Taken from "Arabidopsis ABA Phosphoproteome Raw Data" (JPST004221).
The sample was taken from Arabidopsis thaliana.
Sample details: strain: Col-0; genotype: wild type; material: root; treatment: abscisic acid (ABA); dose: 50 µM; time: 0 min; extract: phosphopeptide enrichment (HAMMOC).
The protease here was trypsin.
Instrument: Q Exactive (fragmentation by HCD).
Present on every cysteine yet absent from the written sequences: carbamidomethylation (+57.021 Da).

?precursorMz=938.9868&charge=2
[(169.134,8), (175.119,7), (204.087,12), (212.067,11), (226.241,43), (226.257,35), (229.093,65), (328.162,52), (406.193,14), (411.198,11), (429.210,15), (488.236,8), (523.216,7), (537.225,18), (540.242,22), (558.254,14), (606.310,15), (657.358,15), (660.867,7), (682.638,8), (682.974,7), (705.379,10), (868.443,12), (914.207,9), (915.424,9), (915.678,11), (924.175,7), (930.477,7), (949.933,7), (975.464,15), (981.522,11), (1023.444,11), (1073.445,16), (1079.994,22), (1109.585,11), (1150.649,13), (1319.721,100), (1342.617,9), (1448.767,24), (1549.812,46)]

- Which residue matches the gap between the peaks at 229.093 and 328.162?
  Taking the difference yields 99.069, in agreement with valine (V), residue mass 99.068.

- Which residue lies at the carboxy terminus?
  K, lysine.

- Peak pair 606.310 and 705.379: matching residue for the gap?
  It works out to 99.069, which fits valine (V) (residue mass 99.068).

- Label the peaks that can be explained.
  y4 at 406.19, y6 at 606.31, y7 at 705.38, y8 at 868.44, y9 at 981.52, y10 at 1109.59, y12 at 1319.72, y13 at 1448.77, y14 at 1549.81, b2 at 229.09, b3 at 328.16, b4 at 429.21, b5 at 558.25, y5-17 at 488.24, b2-17 at 212.07, b4-18 at 411.20, b5-18 at 540.24, p-17^2 at 930.48

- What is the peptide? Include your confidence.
    NNVTEPIQLYVTVGSDK - 99%

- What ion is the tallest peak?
  You are looking at y12 at m/z 1319.721, which corresponds to the last 12 residues (PIQLYVTVGSDK), charge 1+.